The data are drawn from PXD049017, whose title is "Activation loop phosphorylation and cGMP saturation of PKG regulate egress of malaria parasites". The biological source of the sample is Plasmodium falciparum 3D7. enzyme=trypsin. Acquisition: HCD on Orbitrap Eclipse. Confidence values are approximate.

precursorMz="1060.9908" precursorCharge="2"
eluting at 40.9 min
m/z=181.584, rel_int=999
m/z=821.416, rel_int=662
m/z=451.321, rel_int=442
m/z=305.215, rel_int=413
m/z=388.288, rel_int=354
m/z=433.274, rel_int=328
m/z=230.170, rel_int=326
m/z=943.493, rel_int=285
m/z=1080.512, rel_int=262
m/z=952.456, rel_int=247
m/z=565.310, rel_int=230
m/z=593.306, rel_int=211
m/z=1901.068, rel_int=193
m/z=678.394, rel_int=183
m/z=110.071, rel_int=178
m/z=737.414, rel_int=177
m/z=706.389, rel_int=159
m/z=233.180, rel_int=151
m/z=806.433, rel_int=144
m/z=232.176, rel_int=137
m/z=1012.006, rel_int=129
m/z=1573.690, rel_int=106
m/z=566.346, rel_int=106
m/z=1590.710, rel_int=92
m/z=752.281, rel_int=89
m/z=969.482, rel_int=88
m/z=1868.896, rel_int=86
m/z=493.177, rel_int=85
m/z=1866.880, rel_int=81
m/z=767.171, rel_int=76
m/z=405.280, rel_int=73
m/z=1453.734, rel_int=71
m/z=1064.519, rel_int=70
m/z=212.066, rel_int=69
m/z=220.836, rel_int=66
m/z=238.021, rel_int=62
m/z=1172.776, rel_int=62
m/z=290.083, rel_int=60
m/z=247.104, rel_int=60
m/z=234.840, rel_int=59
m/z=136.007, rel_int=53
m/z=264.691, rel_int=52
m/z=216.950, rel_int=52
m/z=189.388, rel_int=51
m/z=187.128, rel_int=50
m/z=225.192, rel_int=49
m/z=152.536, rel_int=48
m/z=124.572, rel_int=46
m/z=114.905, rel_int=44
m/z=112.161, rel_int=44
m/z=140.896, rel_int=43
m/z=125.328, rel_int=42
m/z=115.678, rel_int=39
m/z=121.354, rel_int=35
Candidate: (+304.21)-QC(+57.02)IDMQHS(+79.97)GNDK(+304.21), near certain
Modified residues: a TMTpro tag on the N-terminus, carbamidomethylation on C2, phosphorylation on S8 and a TMTpro tag on K12 | Calculated monoisotopic mass: 2119.9677 Da | Mass error: -0.3 ppm | Backbone bonds with an ion: 9 of 11 | Source protein: Uncharacterized protein (PF3D7_1313800, C0H5B3) | Protein's organism: Plasmodium falciparum | Residues whose order the peaks leave open: H7-S8, G9-N10
Labelled peaks:
b4	821.42
y1	451.32
intact tag	305.22
b1	433.27
y6-H3PO4	943.49
b6	1080.51
b5	952.46
a2	565.31
b2	593.31
a3	678.39
H immonium	110.07
y4	737.41
b3	706.39
y5-H3PO4	806.43
p-H3PO4 2+	1012.01
y2	566.35
a1	405.28